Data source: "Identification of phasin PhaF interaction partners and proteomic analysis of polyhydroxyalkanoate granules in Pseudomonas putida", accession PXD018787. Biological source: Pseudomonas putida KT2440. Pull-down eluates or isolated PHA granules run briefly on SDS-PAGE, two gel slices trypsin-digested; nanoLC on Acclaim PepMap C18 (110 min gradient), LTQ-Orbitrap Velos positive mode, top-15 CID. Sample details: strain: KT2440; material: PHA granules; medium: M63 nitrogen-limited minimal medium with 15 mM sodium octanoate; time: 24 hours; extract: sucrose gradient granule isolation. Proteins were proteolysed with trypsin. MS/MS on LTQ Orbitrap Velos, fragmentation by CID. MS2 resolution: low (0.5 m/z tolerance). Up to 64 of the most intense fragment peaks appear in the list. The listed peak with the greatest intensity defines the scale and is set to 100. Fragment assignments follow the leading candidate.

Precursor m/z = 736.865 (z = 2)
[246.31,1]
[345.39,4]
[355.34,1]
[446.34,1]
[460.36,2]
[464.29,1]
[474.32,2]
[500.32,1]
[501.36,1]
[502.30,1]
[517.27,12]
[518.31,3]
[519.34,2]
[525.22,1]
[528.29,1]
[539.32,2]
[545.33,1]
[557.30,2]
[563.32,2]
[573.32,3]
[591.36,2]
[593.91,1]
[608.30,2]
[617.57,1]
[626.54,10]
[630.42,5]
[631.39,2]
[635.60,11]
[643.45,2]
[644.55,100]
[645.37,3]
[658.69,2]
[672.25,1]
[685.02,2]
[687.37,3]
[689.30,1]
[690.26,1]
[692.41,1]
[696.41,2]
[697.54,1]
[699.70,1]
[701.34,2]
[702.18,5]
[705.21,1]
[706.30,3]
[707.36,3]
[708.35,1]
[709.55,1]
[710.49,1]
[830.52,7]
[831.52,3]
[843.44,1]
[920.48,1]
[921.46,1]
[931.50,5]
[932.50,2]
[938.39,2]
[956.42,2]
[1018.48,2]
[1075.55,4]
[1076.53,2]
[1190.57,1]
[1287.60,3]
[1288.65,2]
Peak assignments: 345.39 -> y3; 460.36 -> y4; 517.27 -> y5; 630.42 -> y6; 830.52 -> y8; 931.50 -> y9; 1075.55 -> y11; 1287.60 -> y13; 644.55 -> y13(2+); 701.34 -> y14(2+); 956.42 -> b10; 635.60 -> y13-18(2+); 518.31 -> y5+i; 631.39 -> y6+i; 831.52 -> y8+i; 932.50 -> y9+i; 1076.53 -> y11+i; 1288.65 -> y13+i
Proposed peptide: ANPDGSTVTIGDVAR
Estimated confidence: very high, 99%
Molecular formula: C60H101N19O24
Monoisotopic mass: 1471.7267 Da
Backbone bonds with an ion: 9 of 14
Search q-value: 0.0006
Taxon: Pseudomonas putida
Order taken from the database: P3-D4, G5-S6, V8-T9, V13-R15